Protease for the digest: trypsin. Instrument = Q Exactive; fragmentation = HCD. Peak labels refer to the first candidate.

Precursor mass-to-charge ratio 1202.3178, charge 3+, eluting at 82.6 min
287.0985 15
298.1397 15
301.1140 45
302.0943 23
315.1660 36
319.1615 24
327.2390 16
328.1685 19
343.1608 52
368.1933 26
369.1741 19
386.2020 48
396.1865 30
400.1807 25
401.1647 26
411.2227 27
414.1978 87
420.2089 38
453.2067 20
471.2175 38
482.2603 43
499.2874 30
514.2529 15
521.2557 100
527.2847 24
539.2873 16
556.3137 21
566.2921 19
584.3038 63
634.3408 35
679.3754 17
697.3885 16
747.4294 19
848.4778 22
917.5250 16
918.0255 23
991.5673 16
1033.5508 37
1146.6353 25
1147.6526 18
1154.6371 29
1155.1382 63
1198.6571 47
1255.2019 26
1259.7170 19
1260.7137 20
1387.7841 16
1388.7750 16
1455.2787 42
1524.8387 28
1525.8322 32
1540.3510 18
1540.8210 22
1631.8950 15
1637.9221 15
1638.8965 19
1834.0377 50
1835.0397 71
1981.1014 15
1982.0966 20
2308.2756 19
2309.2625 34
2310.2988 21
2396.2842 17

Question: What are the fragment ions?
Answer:
319.1615	y3
420.2089	y4
521.2557	y5
634.3408	y6
747.4294	y7
848.4778	y8
1033.5508	y10
1146.6353	y11
1259.7170	y12
1387.7841	y13
1524.8387	y14
1637.9221	y15
1834.0377	y17
917.5250	y17²⁺
1981.1014	y18
2308.2756	y21
1154.6371	y21²⁺
1631.8950	y31²⁺
343.1608	b4
414.1978	b5
527.2847	b6
584.3038	b7
697.3885	b8
396.1865	b5-H2O
566.2921	b7-H2O
679.3754	b8-H2O
315.1660	a4
386.2020	a5
499.2874	a6
328.1685	int. PVM
401.1647	int. GDEV
918.0255	y17²⁺ M+1
1155.1382	y21²⁺ M+1
1260.7137	y12 M+1
1525.8322	y14 M+1
1835.0397	y17 M+1
1982.0966	y18 M+1
2309.2625	y21 M+1

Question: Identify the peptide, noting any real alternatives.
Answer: GGDIALGIGDEVLSPVMFPVLHQLLGQTLITTDGK [99%]

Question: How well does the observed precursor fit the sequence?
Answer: theoretical_mz=1202.3147; error=+2.6 ppm.